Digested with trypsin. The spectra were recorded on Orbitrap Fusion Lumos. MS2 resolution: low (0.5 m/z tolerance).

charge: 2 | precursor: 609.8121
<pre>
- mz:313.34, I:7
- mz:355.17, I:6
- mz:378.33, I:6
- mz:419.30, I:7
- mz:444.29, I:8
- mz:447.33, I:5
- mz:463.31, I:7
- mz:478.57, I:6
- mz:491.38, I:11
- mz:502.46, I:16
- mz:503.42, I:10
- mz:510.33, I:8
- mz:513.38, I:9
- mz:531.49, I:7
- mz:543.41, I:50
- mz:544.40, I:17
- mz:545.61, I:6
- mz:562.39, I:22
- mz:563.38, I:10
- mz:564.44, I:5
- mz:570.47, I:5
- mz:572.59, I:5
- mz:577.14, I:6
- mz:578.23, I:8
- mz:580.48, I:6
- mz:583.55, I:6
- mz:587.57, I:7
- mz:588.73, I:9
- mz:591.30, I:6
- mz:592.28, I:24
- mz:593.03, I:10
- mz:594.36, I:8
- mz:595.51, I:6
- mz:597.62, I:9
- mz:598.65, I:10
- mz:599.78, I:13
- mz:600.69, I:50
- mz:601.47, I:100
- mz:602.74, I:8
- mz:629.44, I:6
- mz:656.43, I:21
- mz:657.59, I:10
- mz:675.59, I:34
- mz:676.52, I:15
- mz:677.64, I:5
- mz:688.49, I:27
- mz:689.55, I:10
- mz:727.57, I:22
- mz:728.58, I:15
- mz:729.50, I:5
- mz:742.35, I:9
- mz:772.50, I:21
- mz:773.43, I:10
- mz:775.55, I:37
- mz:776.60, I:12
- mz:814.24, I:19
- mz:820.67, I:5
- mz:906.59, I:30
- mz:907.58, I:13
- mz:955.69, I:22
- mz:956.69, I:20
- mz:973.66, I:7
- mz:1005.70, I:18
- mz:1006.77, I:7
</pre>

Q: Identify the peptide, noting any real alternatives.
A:
1) VNVMSPLSSER, 99%

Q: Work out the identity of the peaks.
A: 313.34 (b3), 444.29 (b4), 513.38 (b5-H2O), 531.49 (b5), 591.30 (y5), 600.69 (precursor-H2O++), 688.49 (y6), 689.55 (y6 13C), 775.55 (y7), 776.60 (y7 13C), 906.59 (y8), 907.58 (y8 13C), 1005.70 (y9), 1006.77 (y9 13C)

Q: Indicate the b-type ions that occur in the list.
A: b3, b4 and b5.

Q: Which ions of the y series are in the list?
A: y5, y6, y7, y8 and y9.

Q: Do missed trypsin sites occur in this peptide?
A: Missed cleavages: none.